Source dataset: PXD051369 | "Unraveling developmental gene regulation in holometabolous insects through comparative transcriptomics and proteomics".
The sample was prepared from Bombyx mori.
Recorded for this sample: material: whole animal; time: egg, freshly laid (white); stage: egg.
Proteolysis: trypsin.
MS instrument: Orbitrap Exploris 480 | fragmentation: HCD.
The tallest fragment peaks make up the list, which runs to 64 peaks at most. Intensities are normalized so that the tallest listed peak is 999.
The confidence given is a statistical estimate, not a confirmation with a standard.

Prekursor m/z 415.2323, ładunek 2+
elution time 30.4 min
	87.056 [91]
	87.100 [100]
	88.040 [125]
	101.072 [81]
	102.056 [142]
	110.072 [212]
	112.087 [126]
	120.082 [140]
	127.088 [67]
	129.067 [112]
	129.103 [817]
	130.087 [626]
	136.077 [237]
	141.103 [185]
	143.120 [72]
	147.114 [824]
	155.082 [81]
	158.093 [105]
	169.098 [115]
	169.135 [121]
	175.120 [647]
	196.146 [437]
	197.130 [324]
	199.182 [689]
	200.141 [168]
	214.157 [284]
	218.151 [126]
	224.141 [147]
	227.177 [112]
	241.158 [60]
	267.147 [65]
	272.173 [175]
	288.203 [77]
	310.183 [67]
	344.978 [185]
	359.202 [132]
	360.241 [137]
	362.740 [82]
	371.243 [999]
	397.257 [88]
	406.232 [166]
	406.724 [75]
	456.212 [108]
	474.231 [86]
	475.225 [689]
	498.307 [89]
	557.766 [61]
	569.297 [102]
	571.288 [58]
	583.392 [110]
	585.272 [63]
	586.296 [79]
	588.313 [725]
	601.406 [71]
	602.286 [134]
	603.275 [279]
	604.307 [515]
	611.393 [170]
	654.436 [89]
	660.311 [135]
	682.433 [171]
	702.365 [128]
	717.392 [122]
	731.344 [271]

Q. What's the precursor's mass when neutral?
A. Mass (neutral) 828.450 Da, computed as (m/z − 1.00728) × 2.

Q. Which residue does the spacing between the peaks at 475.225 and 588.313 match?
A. The peaks are 113.088 apart, matching leucine or isoleucine (L/I) with residue mass 113.084.

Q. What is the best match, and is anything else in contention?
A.
#1 QLIGNER: probable

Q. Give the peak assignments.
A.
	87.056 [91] immonium N
	87.100 [100] n/a
	88.040 [125] n/a
	101.072 [81] a_1
	102.056 [142] immonium E
	110.072 [212] n/a
	112.087 [126] immonium R-NH3
	120.082 [140] n/a
	127.088 [67] n/a
	129.067 [112] n/a
	129.103 [817] n/a
	130.087 [626] n/a
	136.077 [237] n/a
	141.103 [185] n/a
	143.120 [72] n/a
	147.114 [824] n/a
	155.082 [81] n/a
	158.093 [105] y_1-NH3
	169.098 [115] n/a
	169.135 [121] n/a
	175.120 [647] y_1
	196.146 [437] n/a
	197.130 [324] n/a
	199.182 [689] n/a
	200.141 [168] n/a
	214.157 [284] a_2
	218.151 [126] n/a
	224.141 [147] b_2-H2O
	227.177 [112] n/a
	241.158 [60] n/a
	267.147 [65] n/a
	272.173 [175] n/a
	288.203 [77] n/a
	310.183 [67] n/a
	344.978 [185] n/a
	359.202 [132] n/a
	360.241 [137] n/a
	362.740 [82] n/a
	371.243 [999] n/a
	397.257 [88] n/a
	406.232 [166] p-H2O²⁺
	406.724 [75] p-NH3²⁺
	456.212 [108] n/a
	474.231 [86] n/a
	475.225 [689] y_4
	498.307 [89] n/a
	557.766 [61] n/a
	569.297 [102] n/a
	571.288 [58] y_5-NH3
	583.392 [110] n/a
	585.272 [63] n/a
	586.296 [79] n/a
	588.313 [725] y_5
	601.406 [71] n/a
	602.286 [134] n/a
	603.275 [279] n/a
	604.307 [515] n/a
	611.393 [170] n/a
	654.436 [89] n/a
	660.311 [135] n/a
	682.433 [171] n/a
	702.365 [128] n/a
	717.392 [122] n/a
	731.344 [271] n/a